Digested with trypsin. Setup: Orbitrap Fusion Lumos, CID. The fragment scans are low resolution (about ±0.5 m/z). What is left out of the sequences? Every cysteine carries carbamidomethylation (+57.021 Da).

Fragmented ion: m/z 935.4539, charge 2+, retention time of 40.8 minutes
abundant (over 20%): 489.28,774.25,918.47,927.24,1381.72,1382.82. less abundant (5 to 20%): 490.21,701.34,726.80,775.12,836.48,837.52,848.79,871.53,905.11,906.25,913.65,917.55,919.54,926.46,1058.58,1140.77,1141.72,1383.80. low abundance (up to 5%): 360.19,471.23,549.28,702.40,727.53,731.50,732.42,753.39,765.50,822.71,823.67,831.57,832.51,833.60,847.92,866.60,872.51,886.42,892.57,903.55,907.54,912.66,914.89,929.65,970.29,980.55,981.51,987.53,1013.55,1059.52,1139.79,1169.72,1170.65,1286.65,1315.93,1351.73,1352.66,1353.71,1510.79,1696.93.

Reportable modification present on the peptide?
No, none to report.

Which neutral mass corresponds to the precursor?
Mass (neutral) 1868.893 Da, computed as (m/z − 1.00728) × 2.

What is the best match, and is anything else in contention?
1. HADGSVWLFRPDENAR: high

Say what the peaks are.
360.19 is y3 | 471.23 is y4-H2O | 489.28 is y4 | 490.21 is y4 M+1 | 549.28 is b6-H2O | 701.34 is y6 | 702.40 is y6 M+1 | 753.39 is b7 | 774.25 is y13++ | 831.57 is y14++ | 866.60 is b8 | 926.46 is precursor-H2O++ | 987.53 is y8-NH3 | 1013.55 is b9 | 1169.72 is b10 | 1286.65 is y10-NH3 | 1381.72 is b12 | 1382.82 is b12 M+1 | 1510.79 is b13

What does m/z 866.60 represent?
m/z 866.60 is b8: the first 8 residues (HADGSVWL), charge 1+.

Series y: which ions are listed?
y3, y4, y6, y13 and y14.